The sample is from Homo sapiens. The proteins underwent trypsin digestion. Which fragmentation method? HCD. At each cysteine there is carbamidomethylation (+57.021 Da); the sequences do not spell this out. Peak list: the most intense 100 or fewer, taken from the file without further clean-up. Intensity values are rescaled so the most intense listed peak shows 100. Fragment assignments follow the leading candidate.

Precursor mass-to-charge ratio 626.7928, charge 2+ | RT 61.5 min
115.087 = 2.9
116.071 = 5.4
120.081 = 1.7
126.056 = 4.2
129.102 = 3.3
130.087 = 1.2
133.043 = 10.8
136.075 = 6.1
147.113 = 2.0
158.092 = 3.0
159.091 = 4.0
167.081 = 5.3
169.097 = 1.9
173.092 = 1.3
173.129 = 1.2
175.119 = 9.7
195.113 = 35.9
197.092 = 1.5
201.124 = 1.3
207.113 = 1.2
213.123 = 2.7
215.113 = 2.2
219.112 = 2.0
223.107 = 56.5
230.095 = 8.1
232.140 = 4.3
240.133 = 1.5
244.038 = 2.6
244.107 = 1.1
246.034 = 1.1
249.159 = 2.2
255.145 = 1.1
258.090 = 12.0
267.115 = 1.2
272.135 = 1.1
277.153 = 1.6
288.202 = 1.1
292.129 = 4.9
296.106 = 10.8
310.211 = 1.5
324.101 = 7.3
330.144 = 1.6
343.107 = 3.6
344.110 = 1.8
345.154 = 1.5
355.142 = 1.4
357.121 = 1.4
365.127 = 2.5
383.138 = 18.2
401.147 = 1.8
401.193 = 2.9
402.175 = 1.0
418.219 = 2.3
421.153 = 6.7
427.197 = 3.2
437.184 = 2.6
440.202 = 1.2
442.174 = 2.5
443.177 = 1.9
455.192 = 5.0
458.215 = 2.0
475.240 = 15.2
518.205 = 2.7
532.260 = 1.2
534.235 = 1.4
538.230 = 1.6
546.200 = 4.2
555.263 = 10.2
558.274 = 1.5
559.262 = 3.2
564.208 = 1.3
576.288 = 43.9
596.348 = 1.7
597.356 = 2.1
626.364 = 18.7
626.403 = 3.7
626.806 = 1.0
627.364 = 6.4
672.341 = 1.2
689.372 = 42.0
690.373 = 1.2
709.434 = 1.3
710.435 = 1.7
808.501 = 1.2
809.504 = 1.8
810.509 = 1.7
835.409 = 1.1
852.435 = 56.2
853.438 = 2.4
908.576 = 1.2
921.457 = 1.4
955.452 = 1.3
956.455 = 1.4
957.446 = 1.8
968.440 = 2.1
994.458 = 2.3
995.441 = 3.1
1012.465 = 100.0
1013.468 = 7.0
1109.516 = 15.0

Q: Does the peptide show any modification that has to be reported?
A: Yes. Mods: acetylation on the N-terminus.

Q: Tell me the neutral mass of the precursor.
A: It comes to 1251.571 Da, via (m/z − 1.00728) × 2.

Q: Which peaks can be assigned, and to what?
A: 175.119 = y1; 232.140 = y2; 418.219 = y3; 475.240 = y4; 576.288 = y5; 689.372 = y6; 852.435 = y7; 1012.465 = y8; 1109.516 = y9; 555.263 = y9²⁺; 401.147 = b3; 564.208 = b4; 158.092 = y1-NH3; 215.113 = y2-NH3; 401.193 = y3-NH3; 458.215 = y4-NH3; 558.274 = y5-H2O; 559.262 = y5-NH3; 672.341 = y6-NH3; 835.409 = y7-NH3; 994.458 = y8-H2O; 995.441 = y8-NH3; 223.107 = b2-H2O; 383.138 = b3-H2O; 546.200 = b4-H2O; 116.071 = a1; 213.123 = a2; 230.095 = int. PC-CO; 244.107 = int. GW; 249.159 = int. YI-CO; 258.090 = int. PC; 277.153 = int. YI; 296.106 = int. CY-CO; 324.101 = int. CY; 345.154 = int. TGW; 402.175 = int. TGWG; 421.153 = int. PCY; 437.184 = int. CYI; 534.235 = int. PCYI; 538.230 = int. CYIT; 133.043 = imm(C(cam)); 136.075 = imm(Y); 159.091 = imm(W); 690.373 = y6 isotope; 853.438 = y7 isotope; 1013.468 = y8 isotope

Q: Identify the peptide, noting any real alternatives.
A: (+42.01)-TPCYITGWGR
Chance of being right: 99%

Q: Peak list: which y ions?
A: y1, y2, y3, y4, y5, y6, y7, y8 and y9.

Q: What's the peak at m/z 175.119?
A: The peak at m/z 175.119 belongs to y1, i.e. the last residue (R), charge 1+.

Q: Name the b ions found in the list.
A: b3 and b4.